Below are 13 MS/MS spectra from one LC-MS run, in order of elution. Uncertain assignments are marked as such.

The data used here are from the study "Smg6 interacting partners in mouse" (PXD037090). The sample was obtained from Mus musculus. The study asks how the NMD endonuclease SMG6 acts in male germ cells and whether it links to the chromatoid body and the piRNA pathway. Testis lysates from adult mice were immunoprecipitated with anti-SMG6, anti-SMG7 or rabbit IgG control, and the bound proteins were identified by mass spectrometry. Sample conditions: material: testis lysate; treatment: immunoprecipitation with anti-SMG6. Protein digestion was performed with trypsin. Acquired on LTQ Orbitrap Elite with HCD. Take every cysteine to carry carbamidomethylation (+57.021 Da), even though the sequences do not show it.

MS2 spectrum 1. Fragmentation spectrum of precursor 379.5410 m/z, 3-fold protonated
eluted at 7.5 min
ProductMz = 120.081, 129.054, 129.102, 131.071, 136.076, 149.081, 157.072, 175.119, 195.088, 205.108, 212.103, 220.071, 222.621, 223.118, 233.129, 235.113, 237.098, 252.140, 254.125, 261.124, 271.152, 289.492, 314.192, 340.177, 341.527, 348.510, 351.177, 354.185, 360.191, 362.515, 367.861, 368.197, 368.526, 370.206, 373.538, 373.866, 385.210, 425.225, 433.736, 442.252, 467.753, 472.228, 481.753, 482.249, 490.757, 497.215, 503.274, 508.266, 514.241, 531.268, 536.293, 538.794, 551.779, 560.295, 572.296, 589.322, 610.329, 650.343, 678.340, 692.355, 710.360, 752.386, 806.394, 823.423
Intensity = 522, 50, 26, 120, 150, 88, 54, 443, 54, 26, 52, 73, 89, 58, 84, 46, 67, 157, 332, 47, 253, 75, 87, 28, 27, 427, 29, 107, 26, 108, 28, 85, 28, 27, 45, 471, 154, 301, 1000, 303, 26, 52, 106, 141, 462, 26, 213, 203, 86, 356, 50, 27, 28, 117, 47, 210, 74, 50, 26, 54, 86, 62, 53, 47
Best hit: NRPYFQRR
Match confidence: 99%
Competing matches: none found
Formula: C50H77N19O12
Precursor mass error: +1.1 ppm
Cleavages seen: 7 of 7
Interpreted peaks: [(120.08, "imm(F)"), (136.08, "imm(Y)"), (175.12, "y1"), (233.13, "int(PY-CO)"), (254.13, "b2-NH3"), (261.12, "int(PY)"), (271.15, "b2"), (289.49, "y6³⁺"), (314.19, "y2-NH3"), (341.53, "y7³⁺"), (351.18, "b3-NH3"), (373.54, "precursor-H2O³⁺"), (373.87, "precursor-NH3³⁺"), (385.21, "y5²⁺"), (425.23, "y6-NH3²⁺"), (433.74, "y6²⁺"), (442.25, "y3-NH3"), (481.75, "b7²⁺"), (503.27, "y7-NH3²⁺"), (514.24, "b4-NH3"), (531.27, "b4"), (589.32, "y4-NH3"), (650.34, "a5"), (678.34, "b5"), (692.36, "int(PYFQR)"), (752.39, "y5-NH3"), (806.39, "b6")]

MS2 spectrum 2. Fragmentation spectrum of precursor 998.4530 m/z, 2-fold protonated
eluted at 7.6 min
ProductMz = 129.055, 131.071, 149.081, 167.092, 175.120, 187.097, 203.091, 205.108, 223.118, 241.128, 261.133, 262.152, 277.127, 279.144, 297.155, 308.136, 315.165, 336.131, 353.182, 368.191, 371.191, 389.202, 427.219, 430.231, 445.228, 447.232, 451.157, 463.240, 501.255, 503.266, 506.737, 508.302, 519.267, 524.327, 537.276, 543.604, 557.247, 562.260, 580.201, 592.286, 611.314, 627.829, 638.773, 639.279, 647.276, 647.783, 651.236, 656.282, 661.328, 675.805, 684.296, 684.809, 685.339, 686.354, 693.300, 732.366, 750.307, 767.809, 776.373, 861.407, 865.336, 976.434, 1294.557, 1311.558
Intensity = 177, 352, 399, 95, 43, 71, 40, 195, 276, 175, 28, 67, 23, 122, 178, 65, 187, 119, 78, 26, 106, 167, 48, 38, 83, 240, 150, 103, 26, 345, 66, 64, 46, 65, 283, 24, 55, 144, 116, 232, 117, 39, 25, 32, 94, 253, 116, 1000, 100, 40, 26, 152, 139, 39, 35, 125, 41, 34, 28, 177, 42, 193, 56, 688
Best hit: unknown

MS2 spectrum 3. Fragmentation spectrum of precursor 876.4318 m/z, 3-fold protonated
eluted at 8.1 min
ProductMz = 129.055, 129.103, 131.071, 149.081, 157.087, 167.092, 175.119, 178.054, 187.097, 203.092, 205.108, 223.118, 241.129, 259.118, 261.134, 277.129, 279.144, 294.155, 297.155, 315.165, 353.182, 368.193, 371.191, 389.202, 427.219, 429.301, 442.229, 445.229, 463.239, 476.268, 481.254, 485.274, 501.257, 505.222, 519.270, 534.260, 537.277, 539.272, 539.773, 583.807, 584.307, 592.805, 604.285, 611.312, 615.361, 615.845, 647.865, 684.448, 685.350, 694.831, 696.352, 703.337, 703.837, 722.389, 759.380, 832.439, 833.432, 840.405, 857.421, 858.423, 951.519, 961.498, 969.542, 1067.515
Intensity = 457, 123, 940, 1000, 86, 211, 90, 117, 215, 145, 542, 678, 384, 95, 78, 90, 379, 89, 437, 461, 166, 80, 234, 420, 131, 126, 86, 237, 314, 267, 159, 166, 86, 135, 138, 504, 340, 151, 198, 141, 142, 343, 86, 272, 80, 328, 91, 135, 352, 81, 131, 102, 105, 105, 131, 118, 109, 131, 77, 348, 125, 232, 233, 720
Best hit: no reliable match

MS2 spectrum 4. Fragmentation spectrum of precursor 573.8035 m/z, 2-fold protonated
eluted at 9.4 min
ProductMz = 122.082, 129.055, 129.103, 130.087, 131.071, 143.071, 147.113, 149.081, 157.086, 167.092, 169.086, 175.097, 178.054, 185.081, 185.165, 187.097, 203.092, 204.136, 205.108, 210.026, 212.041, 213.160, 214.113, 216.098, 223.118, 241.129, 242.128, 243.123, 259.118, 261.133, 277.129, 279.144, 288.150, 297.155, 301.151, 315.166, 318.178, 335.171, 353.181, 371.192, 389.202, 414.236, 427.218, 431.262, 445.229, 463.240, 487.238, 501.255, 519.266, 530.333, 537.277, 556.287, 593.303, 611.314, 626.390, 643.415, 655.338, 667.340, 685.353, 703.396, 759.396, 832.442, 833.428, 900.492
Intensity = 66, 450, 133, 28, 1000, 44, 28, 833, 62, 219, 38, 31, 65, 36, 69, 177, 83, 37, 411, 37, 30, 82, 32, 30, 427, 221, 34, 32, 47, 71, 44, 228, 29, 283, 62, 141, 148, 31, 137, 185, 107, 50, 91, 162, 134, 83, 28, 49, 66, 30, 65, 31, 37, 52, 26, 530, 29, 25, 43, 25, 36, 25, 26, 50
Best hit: unassigned

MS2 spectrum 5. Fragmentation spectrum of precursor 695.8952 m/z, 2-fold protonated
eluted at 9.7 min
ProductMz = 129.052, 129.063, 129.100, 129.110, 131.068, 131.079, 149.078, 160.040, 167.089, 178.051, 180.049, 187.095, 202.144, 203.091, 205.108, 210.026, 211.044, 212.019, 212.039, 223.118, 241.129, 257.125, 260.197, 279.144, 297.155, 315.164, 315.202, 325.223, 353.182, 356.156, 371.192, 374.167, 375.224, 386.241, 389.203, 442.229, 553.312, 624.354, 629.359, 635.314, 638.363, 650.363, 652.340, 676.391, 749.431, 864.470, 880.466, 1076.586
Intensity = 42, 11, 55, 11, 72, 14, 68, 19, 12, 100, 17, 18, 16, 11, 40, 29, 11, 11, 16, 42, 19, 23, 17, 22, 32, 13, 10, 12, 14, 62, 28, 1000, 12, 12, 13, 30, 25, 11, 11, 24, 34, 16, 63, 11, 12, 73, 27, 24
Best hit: GAQAPKGAQAPVKAP
Match confidence: 60%
Competing matches: none found
Interpreted peaks: [(257.13, "b3"), (297.16, "b7-NH3²⁺"), (315.20, "y3"), (553.31, "b6"), (629.36, "b14-H2O²⁺"), (638.36, "b14²⁺"), (880.47, "b10"), (1076.59, "b12")]

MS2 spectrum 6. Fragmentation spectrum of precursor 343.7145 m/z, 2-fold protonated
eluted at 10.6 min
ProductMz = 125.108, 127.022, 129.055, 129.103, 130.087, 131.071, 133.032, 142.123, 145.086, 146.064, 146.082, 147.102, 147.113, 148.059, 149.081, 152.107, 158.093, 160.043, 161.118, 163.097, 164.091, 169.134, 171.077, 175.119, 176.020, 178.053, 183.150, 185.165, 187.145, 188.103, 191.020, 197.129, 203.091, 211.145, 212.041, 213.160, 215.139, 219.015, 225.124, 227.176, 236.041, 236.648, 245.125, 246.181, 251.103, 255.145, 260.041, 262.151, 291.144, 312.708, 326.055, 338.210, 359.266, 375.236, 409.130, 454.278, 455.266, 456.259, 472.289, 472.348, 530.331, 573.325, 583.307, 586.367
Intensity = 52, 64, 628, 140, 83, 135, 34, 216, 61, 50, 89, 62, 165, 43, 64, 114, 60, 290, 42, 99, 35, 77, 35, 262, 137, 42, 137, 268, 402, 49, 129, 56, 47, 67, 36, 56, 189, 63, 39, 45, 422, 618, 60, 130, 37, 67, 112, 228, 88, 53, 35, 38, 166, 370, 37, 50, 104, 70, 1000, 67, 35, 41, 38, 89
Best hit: none found

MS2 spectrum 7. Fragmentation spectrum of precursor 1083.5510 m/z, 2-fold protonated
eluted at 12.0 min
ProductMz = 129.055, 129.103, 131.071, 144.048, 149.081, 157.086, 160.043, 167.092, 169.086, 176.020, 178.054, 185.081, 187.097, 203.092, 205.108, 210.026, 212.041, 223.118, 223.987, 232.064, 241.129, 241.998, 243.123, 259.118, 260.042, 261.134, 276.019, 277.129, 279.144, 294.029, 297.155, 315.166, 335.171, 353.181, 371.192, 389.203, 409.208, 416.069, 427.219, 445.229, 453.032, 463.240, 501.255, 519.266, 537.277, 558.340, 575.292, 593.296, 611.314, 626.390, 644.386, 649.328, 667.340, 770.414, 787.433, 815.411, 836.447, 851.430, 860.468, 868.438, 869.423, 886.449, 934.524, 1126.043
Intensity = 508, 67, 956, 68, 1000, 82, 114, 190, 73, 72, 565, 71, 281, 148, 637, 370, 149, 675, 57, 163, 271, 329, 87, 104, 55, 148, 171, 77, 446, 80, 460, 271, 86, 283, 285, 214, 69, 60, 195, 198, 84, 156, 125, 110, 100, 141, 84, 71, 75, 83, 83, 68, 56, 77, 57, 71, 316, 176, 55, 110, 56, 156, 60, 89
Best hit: unknown

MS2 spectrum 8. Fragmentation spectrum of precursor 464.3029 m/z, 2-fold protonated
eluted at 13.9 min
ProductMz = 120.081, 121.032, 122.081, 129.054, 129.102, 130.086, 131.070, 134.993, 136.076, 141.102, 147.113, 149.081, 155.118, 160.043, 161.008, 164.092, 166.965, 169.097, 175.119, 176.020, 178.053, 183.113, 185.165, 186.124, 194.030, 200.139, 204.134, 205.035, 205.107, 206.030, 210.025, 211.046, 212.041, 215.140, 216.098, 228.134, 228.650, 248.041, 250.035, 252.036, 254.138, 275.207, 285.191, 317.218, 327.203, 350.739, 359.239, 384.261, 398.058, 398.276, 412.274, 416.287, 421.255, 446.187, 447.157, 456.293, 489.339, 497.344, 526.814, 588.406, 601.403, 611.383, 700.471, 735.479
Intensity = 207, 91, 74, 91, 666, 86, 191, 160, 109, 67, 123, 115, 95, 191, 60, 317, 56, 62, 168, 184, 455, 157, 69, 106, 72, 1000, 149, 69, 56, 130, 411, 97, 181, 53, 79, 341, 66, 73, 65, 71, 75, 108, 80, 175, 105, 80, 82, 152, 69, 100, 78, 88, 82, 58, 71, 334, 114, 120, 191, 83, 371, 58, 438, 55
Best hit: NLVGKVIGK
Match confidence: 99%
Competing matches: none found
Formula: C42H78N12O11
Precursor mass error: -0.1 ppm
Cleavages seen: 6 of 8
Interpreted peaks: [(129.10, "y1-H2O"), (130.09, "y1-NH3"), (147.11, "y1"), (186.12, "y2-H2O"), (200.14, "a2"), (204.13, "y2"), (228.13, "b2"), (285.19, "int(VGK)"), (317.22, "y3"), (327.20, "b3"), (350.74, "y7²⁺"), (384.26, "int(VGKV)"), (398.28, "y4-H2O"), (416.29, "y4"), (601.40, "y6"), (611.38, "b6"), (700.47, "y7")]

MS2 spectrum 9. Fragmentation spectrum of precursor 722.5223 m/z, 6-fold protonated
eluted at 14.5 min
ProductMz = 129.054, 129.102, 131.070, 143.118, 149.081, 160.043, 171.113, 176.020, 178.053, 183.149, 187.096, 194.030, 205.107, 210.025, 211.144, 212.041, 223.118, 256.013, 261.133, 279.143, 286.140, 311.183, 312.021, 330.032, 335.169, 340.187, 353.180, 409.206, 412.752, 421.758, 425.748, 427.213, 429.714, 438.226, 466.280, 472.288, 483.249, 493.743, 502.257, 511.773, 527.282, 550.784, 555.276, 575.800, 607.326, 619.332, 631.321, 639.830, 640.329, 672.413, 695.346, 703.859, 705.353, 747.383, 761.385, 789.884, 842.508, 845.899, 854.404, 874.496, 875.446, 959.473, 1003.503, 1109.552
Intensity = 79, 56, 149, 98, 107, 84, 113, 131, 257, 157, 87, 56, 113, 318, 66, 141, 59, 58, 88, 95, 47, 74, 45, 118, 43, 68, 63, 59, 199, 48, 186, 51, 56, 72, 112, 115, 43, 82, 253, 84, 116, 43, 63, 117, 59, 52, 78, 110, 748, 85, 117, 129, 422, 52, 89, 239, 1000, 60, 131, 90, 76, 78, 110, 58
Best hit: GPRPPNQQQPIEGSDGVEPKETAPLEGDQQQGDERVPPPR
Match confidence: 90%
Competing matches: none found
Formula: C182H289N57O66
Precursor mass error: -2.5 ppm
Cleavages seen: 16 of 39
Interpreted peaks: [(286.14, "int(GVE)"), (311.18, "b3"), (340.19, "int(PIE)"), (425.75, "y7²⁺"), (429.71, "b8-NH3²⁺"), (438.23, "b8²⁺"), (466.28, "y4"), (493.74, "b9-NH3²⁺"), (502.26, "b9²⁺"), (511.77, "y9²⁺"), (527.28, "int(PKETA)"), (550.78, "b10²⁺"), (575.80, "y10²⁺"), (607.33, "b11²⁺"), (619.33, "b6"), (631.32, "y11-NH3²⁺"), (639.83, "y11²⁺"), (695.35, "y12-NH3²⁺"), (703.86, "y12²⁺"), (747.38, "b7"), (789.88, "y14²⁺"), (845.90, "y15-NH3²⁺"), (854.40, "y15²⁺"), (875.45, "b8"), (959.47, "y17²⁺"), (1003.50, "b9")]

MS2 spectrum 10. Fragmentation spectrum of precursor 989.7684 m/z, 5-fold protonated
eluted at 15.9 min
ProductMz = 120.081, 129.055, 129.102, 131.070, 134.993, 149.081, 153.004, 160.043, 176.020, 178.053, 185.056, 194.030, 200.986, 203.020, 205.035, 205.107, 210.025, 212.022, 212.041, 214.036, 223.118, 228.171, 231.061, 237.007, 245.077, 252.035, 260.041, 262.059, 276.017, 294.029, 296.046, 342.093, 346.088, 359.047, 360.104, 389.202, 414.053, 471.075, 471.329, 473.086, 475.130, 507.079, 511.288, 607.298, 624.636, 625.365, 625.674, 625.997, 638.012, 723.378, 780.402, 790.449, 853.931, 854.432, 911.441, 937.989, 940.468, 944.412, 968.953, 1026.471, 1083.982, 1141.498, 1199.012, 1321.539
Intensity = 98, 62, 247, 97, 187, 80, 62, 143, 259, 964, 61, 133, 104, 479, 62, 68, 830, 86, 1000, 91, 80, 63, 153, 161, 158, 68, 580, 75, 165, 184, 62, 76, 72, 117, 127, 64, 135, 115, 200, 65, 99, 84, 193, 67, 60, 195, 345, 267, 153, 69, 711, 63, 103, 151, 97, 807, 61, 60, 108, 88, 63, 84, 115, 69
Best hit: unassigned

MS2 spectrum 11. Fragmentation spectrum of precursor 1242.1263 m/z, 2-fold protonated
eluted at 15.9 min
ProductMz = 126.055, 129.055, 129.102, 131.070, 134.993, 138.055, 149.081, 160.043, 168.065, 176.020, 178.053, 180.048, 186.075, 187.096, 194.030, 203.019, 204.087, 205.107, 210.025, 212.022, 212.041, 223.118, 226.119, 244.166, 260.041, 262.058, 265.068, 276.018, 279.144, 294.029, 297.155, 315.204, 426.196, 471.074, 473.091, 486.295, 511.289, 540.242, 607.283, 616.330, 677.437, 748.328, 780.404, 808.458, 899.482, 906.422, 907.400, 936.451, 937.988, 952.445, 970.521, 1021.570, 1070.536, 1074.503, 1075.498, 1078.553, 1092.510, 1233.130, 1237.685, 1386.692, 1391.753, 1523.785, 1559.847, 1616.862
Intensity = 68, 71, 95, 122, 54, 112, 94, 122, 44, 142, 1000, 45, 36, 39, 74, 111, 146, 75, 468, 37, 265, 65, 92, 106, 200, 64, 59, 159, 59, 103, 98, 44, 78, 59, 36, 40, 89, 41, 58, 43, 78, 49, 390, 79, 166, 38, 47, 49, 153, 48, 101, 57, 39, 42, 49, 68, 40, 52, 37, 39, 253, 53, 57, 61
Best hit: QGAAPQAENGPAPGPAVAPSVATEAPK
Match confidence: 90%
Competing matches: none found
Formula: C107H171N31O37
Precursor mass error: -2.9 ppm
Cleavages seen: 10 of 26
Interpreted peaks: [(129.10, "y1-H2O"), (244.17, "y2"), (315.20, "y3"), (607.28, "b7-NH3"), (616.33, "y6"), (899.48, "y9"), (907.40, "b10-NH3"), (970.52, "y10"), (1074.50, "b12-H2O"), (1075.50, "b12-H2O isotope"), (1078.55, "y23²⁺"), (1092.51, "b12"), (1233.13, "precursor-H2O²⁺"), (1237.69, "y13"), (1391.75, "y15"), (1559.85, "y17"), (1616.86, "y18")]

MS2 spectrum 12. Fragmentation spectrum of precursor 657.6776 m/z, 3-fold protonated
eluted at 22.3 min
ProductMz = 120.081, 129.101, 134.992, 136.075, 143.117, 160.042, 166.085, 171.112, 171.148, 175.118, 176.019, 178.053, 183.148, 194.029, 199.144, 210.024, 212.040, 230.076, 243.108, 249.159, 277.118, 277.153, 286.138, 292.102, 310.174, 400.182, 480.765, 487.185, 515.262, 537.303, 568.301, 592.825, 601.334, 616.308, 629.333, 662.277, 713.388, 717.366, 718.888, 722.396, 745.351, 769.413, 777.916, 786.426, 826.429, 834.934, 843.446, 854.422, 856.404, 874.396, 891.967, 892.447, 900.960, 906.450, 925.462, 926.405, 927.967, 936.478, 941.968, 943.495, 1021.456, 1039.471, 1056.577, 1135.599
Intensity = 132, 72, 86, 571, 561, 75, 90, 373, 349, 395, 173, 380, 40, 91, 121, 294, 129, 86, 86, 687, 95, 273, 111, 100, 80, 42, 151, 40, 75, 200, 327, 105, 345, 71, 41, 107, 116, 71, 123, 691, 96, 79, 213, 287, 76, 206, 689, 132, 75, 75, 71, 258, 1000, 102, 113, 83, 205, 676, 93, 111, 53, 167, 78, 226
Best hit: VADNQELQLSNLLSRDR
Match confidence: 99%
Competing matches: none found
Formula: C81H139N27O30
Precursor mass error: -3.6 ppm
Cleavages seen: 9 of 16
Interpreted peaks: [(143.12, "a2"), (171.11, "b2"), (175.12, "y1"), (230.08, "int(DN)"), (243.11, "int(NQ)"), (286.14, "b3"), (400.18, "b4"), (480.77, "y8²⁺"), (515.26, "y4-H2O"), (537.30, "y9²⁺"), (592.83, "y10-NH3²⁺"), (601.33, "y10²⁺"), (629.33, "y5-NH3"), (713.39, "y12-H2O²⁺"), (722.40, "y12²⁺"), (777.92, "y13-NH3²⁺"), (786.43, "y13²⁺"), (834.93, "y14-NH3²⁺"), (843.45, "y14²⁺"), (892.45, "y15-NH3²⁺"), (900.96, "y15²⁺"), (927.97, "y16-NH3²⁺"), (936.48, "y16²⁺"), (943.50, "y8-NH3"), (1056.58, "y9-NH3")]

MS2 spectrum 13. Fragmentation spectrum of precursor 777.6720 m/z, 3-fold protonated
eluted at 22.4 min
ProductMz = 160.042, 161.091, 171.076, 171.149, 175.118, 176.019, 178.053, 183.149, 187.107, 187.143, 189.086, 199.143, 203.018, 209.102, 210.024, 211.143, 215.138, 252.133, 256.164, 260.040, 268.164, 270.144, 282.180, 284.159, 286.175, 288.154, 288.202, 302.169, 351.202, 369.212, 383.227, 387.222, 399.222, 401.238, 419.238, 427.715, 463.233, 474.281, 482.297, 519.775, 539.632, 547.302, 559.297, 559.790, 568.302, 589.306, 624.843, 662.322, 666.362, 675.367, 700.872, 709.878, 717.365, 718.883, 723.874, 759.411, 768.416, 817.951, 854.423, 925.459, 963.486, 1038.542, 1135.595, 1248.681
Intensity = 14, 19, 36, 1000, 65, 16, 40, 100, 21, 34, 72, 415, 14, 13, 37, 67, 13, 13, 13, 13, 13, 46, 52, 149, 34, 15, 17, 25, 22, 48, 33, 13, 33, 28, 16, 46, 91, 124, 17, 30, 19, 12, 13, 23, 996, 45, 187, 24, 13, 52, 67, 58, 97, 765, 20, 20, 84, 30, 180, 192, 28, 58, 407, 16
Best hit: no reliable match